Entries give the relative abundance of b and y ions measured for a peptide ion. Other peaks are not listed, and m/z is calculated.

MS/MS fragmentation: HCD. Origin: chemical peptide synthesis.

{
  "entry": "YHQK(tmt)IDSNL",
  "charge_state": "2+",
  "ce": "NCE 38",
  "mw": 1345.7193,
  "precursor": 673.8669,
  "productMz": [301.130, 393.727, 429.188, 450.269, 507.782, 551.298, 561.288, 592.335, 918.546, 1046.604],
  "int": [999, 320, 220, 140, 150, 70, 60, 180, 200, 240],
  "label": ["b2", "b4(2+)", "b3", "b5(2+)", "b6(2+)", "b7(2+)", "y5", "y8(2+)", "y6", "y7"]
}

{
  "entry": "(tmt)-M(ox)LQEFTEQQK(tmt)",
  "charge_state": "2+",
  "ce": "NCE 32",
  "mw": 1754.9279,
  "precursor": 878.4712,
  "productMz": [376.276, 377.206, 490.290, 504.334, 618.348, 632.393, 747.391, 761.435, 862.483, 894.459, 995.507, 1009.552, 1124.550, 1138.594, 1252.608, 1266.653, 1379.737],
  "int": [999, 589, 230, 539, 190, 749, 230, 539, 699, 140, 110, 789, 130, 599, 90, 490, 559],
  "label": ["y1", "b1", "b2", "y2", "b3", "y3", "b4", "y4", "y5", "b5", "b6", "y6", "b7", "y7", "b8", "y8", "y9"]
}

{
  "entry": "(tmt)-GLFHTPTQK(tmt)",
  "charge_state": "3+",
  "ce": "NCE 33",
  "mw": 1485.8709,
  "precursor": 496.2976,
  "productMz": [252.671, 287.192, 303.195, 342.705, 351.721, 376.276, 393.229, 400.276, 402.245, 441.755, 470.774, 492.279, 504.334, 547.344, 556.309, 605.382, 684.403, 702.435, 785.451, 803.482],
  "int": [20, 20, 70, 689, 669, 270, 529, 160, 140, 30, 10, 10, 410, 869, 30, 390, 330, 999, 200, 70],
  "label": ["y2(2+)", "b1", "y3(2+)", "b4(2+)", "y4(2+)", "y1", "b5(2+)", "b2", "y5(2+)", "b6(2+)", "y6(2+)", "b7(2+)", "y2", "b3", "b8(2+)", "y3", "b4", "y4", "b5", "y5"]
}

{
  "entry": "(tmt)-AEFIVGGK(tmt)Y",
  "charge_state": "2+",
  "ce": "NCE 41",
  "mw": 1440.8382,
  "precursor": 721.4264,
  "productMz": [301.207, 430.250, 539.339, 577.318, 596.361, 630.889, 653.382, 690.402, 752.450, 789.471, 846.492, 865.534, 903.514, 1012.603, 1141.646],
  "int": [410, 999, 100, 979, 160, 30, 490, 569, 310, 210, 80, 110, 50, 90, 50],
  "label": ["b1", "b2", "y2", "b3", "y3", "b8(2+)", "y4", "b4", "y5", "b5", "b6", "y6", "b7", "y7", "y8"]
}

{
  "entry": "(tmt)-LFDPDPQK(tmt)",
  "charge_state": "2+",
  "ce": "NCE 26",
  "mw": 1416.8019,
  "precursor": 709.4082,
  "productMz": [343.254, 376.276, 490.323, 504.334, 601.387, 605.350, 716.414, 813.467, 817.429, 928.494, 1042.541, 1075.562],
  "int": [130, 80, 70, 10, 999, 749, 10, 480, 589, 40, 10, 50],
  "label": ["b1", "y1", "b2", "y2", "y3", "b3", "y4", "y5", "b5", "y6", "b7", "y7"]
}

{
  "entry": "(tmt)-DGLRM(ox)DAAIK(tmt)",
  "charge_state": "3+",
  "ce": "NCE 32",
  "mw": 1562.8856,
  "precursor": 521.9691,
  "productMz": [245.184, 336.206, 345.197, 376.276, 402.219, 409.723, 467.237, 489.360, 502.755, 515.303, 538.274, 560.397, 594.816, 610.355, 631.434, 746.461, 893.496],
  "int": [36, 262, 238, 476, 36, 59, 951, 428, 71, 143, 83, 416, 83, 202, 999, 143, 36],
  "label": ["y2(2+)", "b4(2+)", "b1", "y1", "b2", "b5(2+)", "b6(2+)", "y2", "b7(2+)", "b3", "b8(2+)", "y3", "b9(2+)", "y9(2+)", "y4", "y5", "y6"]
}

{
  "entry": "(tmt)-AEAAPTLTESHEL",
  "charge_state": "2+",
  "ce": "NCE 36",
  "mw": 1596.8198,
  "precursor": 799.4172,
  "productMz": [132.102, 261.145, 301.207, 398.203, 430.250, 485.235, 501.287, 572.324, 614.278, 669.349, 715.326, 733.870, 770.425, 828.410, 883.509, 984.556, 1026.510, 1113.599, 1200.631],
  "int": [10, 10, 90, 260, 230, 110, 370, 999, 30, 90, 30, 130, 350, 20, 260, 110, 40, 210, 260],
  "label": ["y1", "y2", "b1", "y3", "b2", "y4", "b3", "b4", "y5", "b11(2+)", "y6", "b12(2+)", "b6", "y7", "b7", "b8", "y9", "b9", "b10"]
}

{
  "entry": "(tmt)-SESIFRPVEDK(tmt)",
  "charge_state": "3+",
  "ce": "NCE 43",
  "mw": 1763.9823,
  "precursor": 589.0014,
  "productMz": [317.202, 376.276, 408.737, 446.245, 475.269, 486.787, 491.303, 523.795, 533.277, 560.322, 573.329, 616.864, 620.345, 637.851, 646.361, 660.380, 695.364, 719.414, 724.901, 793.429, 816.466, 949.530, 1389.721],
  "int": [220, 999, 60, 370, 270, 30, 320, 20, 889, 30, 20, 30, 410, 80, 639, 150, 270, 170, 40, 210, 569, 20, 10],
  "label": ["b1", "y1", "y5(2+)", "b2", "b6(2+)", "y6(2+)", "y2", "b7(2+)", "b3", "y7(2+)", "b8(2+)", "y8(2+)", "y3", "b9(2+)", "b4", "y9(2+)", "b10(2+)", "y4", "y10(2+)", "b5", "y5", "b6", "b10"]
}

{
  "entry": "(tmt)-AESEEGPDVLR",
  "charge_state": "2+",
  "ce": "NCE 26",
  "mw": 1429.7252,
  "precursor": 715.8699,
  "productMz": [175.119, 288.203, 301.207, 387.271, 430.250, 517.282, 599.351, 646.325, 656.373, 775.367, 785.415, 832.389, 1001.490, 1044.468, 1130.532, 1143.537, 1256.621],
  "int": [350, 50, 180, 929, 200, 70, 40, 250, 609, 589, 200, 140, 210, 999, 170, 190, 270],
  "label": ["y1", "y2", "b1", "y3", "b2", "b3", "y5", "b4", "y6", "b5", "y7", "b6", "y9", "b8", "y10", "b9", "b10"]
}

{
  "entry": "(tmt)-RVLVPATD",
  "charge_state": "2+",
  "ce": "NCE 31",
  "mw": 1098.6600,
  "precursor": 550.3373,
  "productMz": [134.045, 235.092, 306.130, 349.250, 386.271, 397.776, 403.182, 433.295, 483.819, 485.340, 502.251, 598.424, 697.492, 865.582],
  "int": [80, 559, 60, 410, 70, 609, 559, 659, 450, 50, 30, 340, 999, 420],
  "label": ["y1", "y2", "y3", "b4(2+)", "b1", "b5(2+)", "y4", "b6(2+)", "b7(2+)", "b2", "y5", "b3", "b4", "b6"]
}

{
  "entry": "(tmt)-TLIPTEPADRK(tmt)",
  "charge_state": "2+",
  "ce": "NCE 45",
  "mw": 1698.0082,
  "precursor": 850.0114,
  "productMz": [331.218, 376.276, 408.250, 444.302, 532.377, 557.386, 571.822, 647.404, 718.441, 815.494, 884.529, 944.536, 1045.584, 1142.637, 1255.721, 1368.805],
  "int": [999, 320, 20, 739, 290, 200, 10, 20, 10, 240, 20, 20, 20, 200, 20, 10],
  "label": ["b1", "y1", "y5(2+)", "b2", "y2", "b3", "y8(2+)", "y3", "y4", "y5", "b6", "y6", "y7", "y8", "y9", "y10"]
}

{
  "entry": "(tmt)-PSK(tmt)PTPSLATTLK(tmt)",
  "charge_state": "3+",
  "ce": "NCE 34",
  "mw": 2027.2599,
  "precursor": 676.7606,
  "productMz": [376.276, 386.260, 414.255, 434.786, 485.310, 489.360, 530.334, 577.353, 590.407, 633.895, 669.413, 691.455, 719.937, 762.492, 770.461, 771.513, 808.013, 827.003, 851.529, 875.576, 962.608, 969.613, 1059.661, 1257.762],
  "int": [837, 729, 81, 54, 972, 459, 81, 810, 459, 729, 999, 675, 324, 513, 162, 135, 54, 54, 27, 108, 108, 81, 243, 135],
  "label": ["y1", "b3(2+)", "b2", "b4(2+)", "b5(2+)", "y2", "y8(2+)", "b7(2+)", "y3", "b8(2+)", "b9(2+)", "y4", "b10(2+)", "y5", "b11(2+)", "b3", "y11(2+)", "b12(2+)", "y12(2+)", "y6", "y7", "b5", "y8", "y10"]
}

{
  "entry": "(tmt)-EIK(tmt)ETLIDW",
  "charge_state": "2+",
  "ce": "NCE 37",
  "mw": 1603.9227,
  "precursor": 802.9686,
  "productMz": [205.097, 320.124, 359.213, 472.297, 479.802, 530.326, 586.868, 643.410, 700.924, 829.555, 958.597, 1059.645, 1133.640, 1172.729, 1246.724, 1285.813, 1400.840],
  "int": [70, 60, 170, 140, 240, 649, 679, 340, 999, 30, 50, 90, 30, 90, 110, 20, 30],
  "label": ["y1", "y2", "b1", "b2", "b4(2+)", "b5(2+)", "b6(2+)", "b7(2+)", "b8(2+)", "b3", "b4", "b5", "y7", "b6", "y8", "b7", "b8"]
}

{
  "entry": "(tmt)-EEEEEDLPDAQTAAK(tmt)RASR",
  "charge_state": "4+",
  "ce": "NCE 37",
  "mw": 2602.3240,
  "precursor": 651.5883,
  "productMz": [175.119, 333.188, 359.213, 406.581, 430.260, 459.296, 488.255, 494.814, 500.953, 538.648, 545.338, 576.990, 609.367, 617.298, 644.886, 702.399, 746.341, 750.926, 807.468, 864.981, 875.383, 929.503, 990.410, 1103.494, 1315.574],
  "int": [130, 30, 70, 20, 400, 10, 140, 20, 609, 160, 70, 30, 100, 280, 470, 170, 310, 999, 70, 50, 90, 20, 689, 70, 10],
  "label": ["y1", "y3", "b1", "y9(3+)", "y10(3+)", "y6(2+)", "b2", "y7(2+)", "y12(3+)", "y13(3+)", "y8(2+)", "y14(3+)", "y9(2+)", "b3", "y10(2+)", "y11(2+)", "b4", "y12(2+)", "y13(2+)", "y14(2+)", "b5", "y15(2+)", "b6", "b7", "b9"]
}